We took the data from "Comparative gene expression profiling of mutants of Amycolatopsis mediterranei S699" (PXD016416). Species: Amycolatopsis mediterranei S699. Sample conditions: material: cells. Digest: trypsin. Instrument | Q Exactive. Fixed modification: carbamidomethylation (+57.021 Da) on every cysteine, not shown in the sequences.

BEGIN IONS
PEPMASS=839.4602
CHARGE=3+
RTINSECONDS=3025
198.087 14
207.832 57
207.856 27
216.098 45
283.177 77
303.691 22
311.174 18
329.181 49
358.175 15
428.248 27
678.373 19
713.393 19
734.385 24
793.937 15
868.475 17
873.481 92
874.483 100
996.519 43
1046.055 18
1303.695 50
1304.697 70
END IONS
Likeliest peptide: NTLVVQEFPGKPAYVPVPYLER, 0.60
Observed mass: 2515.359 Da
Fragment matches:
y7	873.48
y11	1303.70
b2	216.10
b3	329.18
b4	428.25
b2-H2O	198.09
b3-H2O	311.17
internal PGK	283.18
y7+i	874.48
y11+i	1304.70